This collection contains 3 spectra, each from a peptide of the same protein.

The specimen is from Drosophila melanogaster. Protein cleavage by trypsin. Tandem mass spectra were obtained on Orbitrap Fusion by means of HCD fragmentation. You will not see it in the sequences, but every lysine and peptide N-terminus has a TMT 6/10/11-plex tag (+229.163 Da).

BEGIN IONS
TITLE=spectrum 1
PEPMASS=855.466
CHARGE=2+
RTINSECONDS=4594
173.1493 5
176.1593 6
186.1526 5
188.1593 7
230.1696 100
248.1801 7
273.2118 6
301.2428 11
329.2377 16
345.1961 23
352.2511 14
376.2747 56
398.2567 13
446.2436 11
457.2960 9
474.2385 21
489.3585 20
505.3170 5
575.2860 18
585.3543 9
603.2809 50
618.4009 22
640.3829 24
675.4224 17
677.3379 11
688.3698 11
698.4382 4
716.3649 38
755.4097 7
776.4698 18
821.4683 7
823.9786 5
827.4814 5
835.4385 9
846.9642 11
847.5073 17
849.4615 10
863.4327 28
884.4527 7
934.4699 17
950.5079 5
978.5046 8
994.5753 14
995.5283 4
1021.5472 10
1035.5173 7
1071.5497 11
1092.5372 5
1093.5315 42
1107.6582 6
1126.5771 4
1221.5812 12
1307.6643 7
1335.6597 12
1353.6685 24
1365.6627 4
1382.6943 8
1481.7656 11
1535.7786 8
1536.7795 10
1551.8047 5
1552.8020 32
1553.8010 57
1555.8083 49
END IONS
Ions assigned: 230.1696 [cleaved tag]; 345.1961 [b1]; 376.2747 [y1]; 446.2436 [a2]; 474.2385 [b2]; 489.3585 [y2]; 575.2860 [a3]; 603.2809 [b3]; 618.4009 [y3]; 675.4224 [y4]; 688.3698 [a4]; 716.3649 [b4]; 776.4698 [y5]; 835.4385 [a5]; 846.9642 [precursor-NH3²⁺]; 847.5073 [y6]; 863.4327 [b5]; 934.4699 [b6]; 994.5753 [y7]; 1035.5173 [b7]; 1092.5372 [b8]; 1107.6582 [y8]; 1221.5812 [b9]
Candidate sequences:
#1 DEELFATGEIK: 99%

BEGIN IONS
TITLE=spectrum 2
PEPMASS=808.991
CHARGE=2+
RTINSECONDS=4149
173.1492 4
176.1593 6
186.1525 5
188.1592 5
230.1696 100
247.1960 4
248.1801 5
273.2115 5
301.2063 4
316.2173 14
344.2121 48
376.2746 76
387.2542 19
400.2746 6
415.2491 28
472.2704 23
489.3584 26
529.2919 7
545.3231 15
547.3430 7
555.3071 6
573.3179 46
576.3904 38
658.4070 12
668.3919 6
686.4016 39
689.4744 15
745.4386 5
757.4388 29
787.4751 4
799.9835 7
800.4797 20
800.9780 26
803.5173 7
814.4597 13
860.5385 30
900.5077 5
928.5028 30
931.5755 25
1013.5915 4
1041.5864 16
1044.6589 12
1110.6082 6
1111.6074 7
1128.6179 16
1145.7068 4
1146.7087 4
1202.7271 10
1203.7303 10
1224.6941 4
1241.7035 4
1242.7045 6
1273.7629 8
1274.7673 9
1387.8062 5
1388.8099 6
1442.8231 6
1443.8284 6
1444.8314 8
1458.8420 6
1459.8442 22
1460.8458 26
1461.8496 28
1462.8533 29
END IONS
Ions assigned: 230.1696 [cleaved tag]; 316.2173 [a1]; 344.2121 [b1]; 376.2746 [y1]; 387.2542 [a2]; 415.2491 [b2]; 472.2704 [b3]; 489.3584 [y2]; 545.3231 [a4]; 555.3071 [b4-H2O]; 573.3179 [b4]; 576.3904 [y3]; 658.4070 [a5]; 668.3919 [b5-H2O]; 686.4016 [b5]; 689.4744 [y4]; 757.4388 [b6]; 799.9835 [precursor-H2O²⁺]; 800.4797 [precursor-NH3²⁺]; 800.9780 [precursor-NH3²⁺ 13C]; 803.5173 [y5]; 814.4597 [b7]; 860.5385 [y6]; 900.5077 [a8]; 928.5028 [b8]; 931.5755 [y7]; 1013.5915 [a9]; 1041.5864 [b9]; 1044.6589 [y8]; 1110.6082 [b10-H2O]; 1111.6074 [b10-H2O 13C]; 1128.6179 [b10]; 1145.7068 [y9]; 1146.7087 [y9 13C]; 1202.7271 [y10]; 1203.7303 [y10 13C]; 1241.7035 [b11]; 1242.7045 [b11 13C]; 1273.7629 [y11]; 1274.7673 [y11 13C]
Candidate sequences:
#1 NAGTLAGNLSIK: 99%

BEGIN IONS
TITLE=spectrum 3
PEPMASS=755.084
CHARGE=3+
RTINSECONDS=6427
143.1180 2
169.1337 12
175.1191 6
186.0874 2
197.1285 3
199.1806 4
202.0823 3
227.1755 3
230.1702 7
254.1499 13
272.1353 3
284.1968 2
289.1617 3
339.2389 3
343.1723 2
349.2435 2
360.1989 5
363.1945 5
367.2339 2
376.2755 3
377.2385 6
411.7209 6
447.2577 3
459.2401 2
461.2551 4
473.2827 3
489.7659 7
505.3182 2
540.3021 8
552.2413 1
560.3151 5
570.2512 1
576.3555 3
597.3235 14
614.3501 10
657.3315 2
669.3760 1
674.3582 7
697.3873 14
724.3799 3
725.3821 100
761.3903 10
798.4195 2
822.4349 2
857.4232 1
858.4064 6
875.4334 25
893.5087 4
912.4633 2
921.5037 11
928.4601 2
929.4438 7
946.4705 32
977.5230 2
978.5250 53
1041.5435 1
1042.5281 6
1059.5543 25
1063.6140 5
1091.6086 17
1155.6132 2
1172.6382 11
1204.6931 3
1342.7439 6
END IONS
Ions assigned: 169.1337 [internal PV-CO]; 175.1191 [y1]; 186.0874 [internal GQ]; 197.1285 [internal PV]; 199.1806 [internal II-CO]; 202.0823 [internal NS]; 227.1755 [internal II]; 230.1702 [cleaved tag]; 254.1499 [internal PVG]; 272.1353 [y2-NH3]; 284.1968 [internal GII]; 289.1617 [y2]; 343.1723 [y3-NH3]; 349.2435 [a1]; 360.1989 [y3]; 367.2339 [internal PVGI]; 377.2385 [b1]; 473.2827 [y4]; 540.3021 [b2]; 560.3151 [y5]; 597.3235 [b3]; 657.3315 [y6-NH3]; 674.3582 [y6]; 697.3873 [a4]; 725.3821 [b4]; 761.3903 [y7]; 822.4349 [b5]; 857.4232 [y8-H2O]; 858.4064 [y8-NH3]; 875.4334 [y8]; 893.5087 [a6]; 921.5037 [b6]; 928.4601 [y9-H2O]; 929.4438 [y9-NH3]; 946.4705 [y9]; 978.5250 [b7]; 1041.5435 [y10-H2O]; 1042.5281 [y10-NH3]; 1059.5543 [y10]; 1063.6140 [a8]; 1091.6086 [b8]; 1155.6132 [y11-NH3]; 1172.6382 [y11]; 1204.6931 [b9]; 1342.7439 [y13]
Candidate sequences:
#1 FYGQPVGIILANSNSLANR: 99%

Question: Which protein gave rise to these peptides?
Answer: Aldehyde oxidase 1 (AOX1, Q9VF53).

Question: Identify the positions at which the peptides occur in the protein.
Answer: NAGTLAGNLSIK (323-334), DEELFATGEIK (627-637), FYGQPVGIILANSNSLANR (638-656).

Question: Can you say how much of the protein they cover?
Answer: 42 of the 1273 residues, or 3%.